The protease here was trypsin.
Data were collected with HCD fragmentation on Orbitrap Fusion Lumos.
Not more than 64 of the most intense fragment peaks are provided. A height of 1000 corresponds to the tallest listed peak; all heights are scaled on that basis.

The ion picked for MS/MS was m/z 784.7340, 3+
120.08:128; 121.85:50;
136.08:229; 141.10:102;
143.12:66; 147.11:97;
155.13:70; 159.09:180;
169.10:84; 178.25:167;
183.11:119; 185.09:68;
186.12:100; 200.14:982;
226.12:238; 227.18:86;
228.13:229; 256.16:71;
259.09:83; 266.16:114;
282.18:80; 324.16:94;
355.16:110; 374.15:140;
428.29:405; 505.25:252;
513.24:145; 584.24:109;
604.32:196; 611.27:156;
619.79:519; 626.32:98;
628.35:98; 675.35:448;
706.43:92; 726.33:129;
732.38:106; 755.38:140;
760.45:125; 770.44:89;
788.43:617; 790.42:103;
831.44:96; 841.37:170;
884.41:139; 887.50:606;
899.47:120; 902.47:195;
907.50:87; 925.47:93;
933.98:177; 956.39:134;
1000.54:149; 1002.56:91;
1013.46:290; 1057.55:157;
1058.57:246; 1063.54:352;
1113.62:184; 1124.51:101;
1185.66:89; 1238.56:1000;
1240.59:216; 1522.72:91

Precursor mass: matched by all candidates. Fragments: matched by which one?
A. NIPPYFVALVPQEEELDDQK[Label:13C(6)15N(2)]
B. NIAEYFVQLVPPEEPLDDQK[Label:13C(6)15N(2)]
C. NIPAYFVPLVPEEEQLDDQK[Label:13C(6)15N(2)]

A, NIPPYFVALVPQEEELDDQK[Label:13C(6)15N(2)].

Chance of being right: 0.99
Explained peaks: 155.13 y1, 513.24 y4, 626.32 y5, 755.38 y6, 884.41 y7, 1013.46 y8, 1238.56 y10, 619.79 y10(2+), 228.13 b2, 732.38 b6, 831.44 b7, 902.47 b8, 266.16 y2-NH3, 611.27 y10-NH3(2+), 200.14 a2, 355.16 int. PQE, 505.25 int. PPYF, 604.32 int. PPYFV, 675.35 int. PPYFVA, 120.08 imm. F, 136.08 imm. Y